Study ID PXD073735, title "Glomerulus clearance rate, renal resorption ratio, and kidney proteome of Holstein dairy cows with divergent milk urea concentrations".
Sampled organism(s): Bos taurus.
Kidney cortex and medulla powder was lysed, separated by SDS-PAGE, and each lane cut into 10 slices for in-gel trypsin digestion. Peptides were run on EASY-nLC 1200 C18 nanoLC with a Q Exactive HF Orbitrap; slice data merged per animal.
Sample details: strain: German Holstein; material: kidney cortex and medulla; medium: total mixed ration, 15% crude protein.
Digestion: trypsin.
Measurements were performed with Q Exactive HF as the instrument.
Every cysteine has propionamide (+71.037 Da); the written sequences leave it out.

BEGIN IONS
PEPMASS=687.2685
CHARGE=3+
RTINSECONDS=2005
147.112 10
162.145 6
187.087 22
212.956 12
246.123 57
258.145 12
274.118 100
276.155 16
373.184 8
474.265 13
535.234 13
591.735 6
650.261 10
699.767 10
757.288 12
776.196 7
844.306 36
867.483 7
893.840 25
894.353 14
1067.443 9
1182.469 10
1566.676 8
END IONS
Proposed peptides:
1. SWVCDTDN(deam)DCKDGSDEK - 98%
Monoisotopic mass: 2058.7783 Da | Mass error: +2.6 ppm | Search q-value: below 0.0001 | From protein: Low-density lipoprotein receptor-related protein 2 (LRP2, F1N6H1) | Protein positions: 1126-1142 | Species: Bos taurus | Precursor neutral mass: 2058.784 Da
Ion assignments: 147.112 [y1] | 187.087 [y3-H2O++] | 246.123 [a2] | 258.145 [y2-H2O] | 274.118 [b2] | 276.155 [y2] | 373.184 [b3] | 535.234 [y5] | 591.735 [y10++] | 650.261 [y6] | 699.767 [y12++] | 757.288 [y13++] | 844.306 [y14++] | 893.840 [y15++] | 1067.443 [y9] | 1182.469 [y10]